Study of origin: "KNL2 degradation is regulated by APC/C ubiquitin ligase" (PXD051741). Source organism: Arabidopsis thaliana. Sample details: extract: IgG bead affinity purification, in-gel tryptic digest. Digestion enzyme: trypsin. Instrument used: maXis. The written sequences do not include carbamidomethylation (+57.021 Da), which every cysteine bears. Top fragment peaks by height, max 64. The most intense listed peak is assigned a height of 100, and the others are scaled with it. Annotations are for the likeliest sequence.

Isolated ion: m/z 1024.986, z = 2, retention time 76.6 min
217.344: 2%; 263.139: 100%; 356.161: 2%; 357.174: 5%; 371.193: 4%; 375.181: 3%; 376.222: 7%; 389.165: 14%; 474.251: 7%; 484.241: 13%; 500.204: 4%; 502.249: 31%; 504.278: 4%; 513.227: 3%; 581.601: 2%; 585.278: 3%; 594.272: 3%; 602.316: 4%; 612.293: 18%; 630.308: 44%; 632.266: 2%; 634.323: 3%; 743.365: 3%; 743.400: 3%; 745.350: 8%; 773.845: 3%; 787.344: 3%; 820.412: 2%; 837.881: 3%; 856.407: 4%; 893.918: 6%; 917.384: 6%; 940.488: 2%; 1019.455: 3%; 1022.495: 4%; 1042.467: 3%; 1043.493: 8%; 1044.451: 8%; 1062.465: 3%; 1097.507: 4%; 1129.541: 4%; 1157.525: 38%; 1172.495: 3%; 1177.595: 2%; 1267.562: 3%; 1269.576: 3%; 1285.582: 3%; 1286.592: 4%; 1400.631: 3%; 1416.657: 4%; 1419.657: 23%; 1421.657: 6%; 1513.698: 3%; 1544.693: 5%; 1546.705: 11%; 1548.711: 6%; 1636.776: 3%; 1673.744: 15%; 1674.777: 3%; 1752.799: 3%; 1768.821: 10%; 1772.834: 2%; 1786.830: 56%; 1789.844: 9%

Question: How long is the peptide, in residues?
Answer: 17 residues.

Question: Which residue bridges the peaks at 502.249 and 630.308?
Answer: Gap 128.059: glutamine (Q), residue mass 128.059.

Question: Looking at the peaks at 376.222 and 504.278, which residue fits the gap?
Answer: Subtraction gives 128.056, which matches the residue mass of glutamine (Q) (128.059).

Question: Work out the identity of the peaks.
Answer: 263.139 is y_2 +PF, 376.222 is y_3 +I, 504.278 is y_4 +Q, 1419.657 is y_11, 389.165 is b_4, 502.249 is b_5 +I, 630.308 is b_6 +Q, 856.407 is b_8 +PE, 1673.744 is b_14, 1786.830 is b_15 +I, 484.241 is b_5-H2O, 612.293 is b_6-H2O, 1768.821 is b_15-H2O, 474.251 is a_5, 602.316 is a_6, 357.174 is DIQ internal, 371.193 is LEQ internal, 787.344 is PEWNM(ox)L internal

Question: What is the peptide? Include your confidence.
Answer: SSVDIQPEWNM(ox)LEQIPF [very high, 99%]

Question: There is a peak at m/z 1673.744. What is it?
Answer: The m/z 1673.744 peak is b_14, meaning the first 14 residues (SSVDIQPEWNMLEQ), charge 1+.

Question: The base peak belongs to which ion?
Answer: The m/z 263.139 peak is y_2, meaning the last 2 residues (PF), charge 1+.

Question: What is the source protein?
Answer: Eukaryotic translation initiation factor 3 subunit D (TIF3D1, P56820), residues 183 to 199; number of other genes with the same peptide: 4.